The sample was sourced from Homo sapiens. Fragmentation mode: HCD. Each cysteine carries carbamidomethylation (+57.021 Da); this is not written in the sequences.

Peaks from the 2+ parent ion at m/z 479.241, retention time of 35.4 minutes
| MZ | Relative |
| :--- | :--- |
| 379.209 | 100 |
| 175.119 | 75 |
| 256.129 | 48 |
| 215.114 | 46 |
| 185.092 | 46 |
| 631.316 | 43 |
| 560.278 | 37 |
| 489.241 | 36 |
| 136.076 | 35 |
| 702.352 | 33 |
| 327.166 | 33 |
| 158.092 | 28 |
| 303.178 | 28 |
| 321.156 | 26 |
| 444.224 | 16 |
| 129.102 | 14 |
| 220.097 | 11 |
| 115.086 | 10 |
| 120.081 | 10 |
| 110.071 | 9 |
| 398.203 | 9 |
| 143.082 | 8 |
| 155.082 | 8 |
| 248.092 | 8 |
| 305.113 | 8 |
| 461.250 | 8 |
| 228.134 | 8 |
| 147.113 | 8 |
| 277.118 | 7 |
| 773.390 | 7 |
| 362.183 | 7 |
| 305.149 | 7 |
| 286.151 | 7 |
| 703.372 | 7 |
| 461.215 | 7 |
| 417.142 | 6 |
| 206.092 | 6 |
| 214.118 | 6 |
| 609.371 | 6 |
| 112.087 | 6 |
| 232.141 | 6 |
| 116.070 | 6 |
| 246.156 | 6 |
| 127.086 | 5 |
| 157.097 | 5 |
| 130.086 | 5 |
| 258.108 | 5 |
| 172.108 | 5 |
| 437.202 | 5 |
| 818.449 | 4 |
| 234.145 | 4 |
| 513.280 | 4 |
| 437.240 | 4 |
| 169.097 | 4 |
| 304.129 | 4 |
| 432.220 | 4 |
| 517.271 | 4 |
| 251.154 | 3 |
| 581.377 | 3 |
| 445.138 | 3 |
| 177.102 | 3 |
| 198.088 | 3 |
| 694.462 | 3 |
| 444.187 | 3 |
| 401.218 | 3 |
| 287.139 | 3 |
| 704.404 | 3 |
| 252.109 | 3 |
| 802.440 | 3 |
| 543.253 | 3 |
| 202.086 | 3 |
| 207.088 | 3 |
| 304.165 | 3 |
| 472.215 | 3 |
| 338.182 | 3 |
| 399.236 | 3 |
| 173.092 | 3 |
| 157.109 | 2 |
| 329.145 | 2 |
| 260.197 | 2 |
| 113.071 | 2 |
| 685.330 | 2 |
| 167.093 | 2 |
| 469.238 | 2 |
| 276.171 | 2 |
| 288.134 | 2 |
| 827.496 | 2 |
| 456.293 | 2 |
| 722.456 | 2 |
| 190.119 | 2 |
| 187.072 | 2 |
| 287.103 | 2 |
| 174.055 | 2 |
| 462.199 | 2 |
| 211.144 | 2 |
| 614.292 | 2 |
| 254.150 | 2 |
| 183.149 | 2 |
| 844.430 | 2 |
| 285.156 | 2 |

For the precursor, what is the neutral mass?
In daltons, 956.467, from (m/z − 1.00728) × 2.

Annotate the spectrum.
imm R-NH3 112.087, AA-CO internal 115.086, AA internal 143.082, a2 157.097, y1-H2O 157.109, y1-NH3 158.092, y1 175.119, b2 185.092, GE internal 187.072, AAA internal 214.118, a3 228.134, y2 246.156, b3 256.129, AGE internal 258.108, AAAA internal 285.156, y3-NH3 286.151, y3 303.178, b4 327.166, AAGE internal 329.145, b5 398.203, y4 432.220, b6 469.238, y5-NH3 472.215, y5 489.241, y6-NH3 543.253, y6 560.278, y7-NH3 614.292, y7 631.316, y8-NH3 685.330, y8 702.352, y9 773.390, y10 844.430

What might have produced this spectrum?
[+42.0106]-AAAAAAGEGAR (confidence 0.99)

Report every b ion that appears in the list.
b2, b3, b4, b5 and b6.

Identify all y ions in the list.
y1, y2, y3, y4, y5, y6, y7, y8, y9 and y10.

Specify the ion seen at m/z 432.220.
The annotation at m/z 432.220 is y4, which stands for the last 4 residues (EGAR), charge 1+.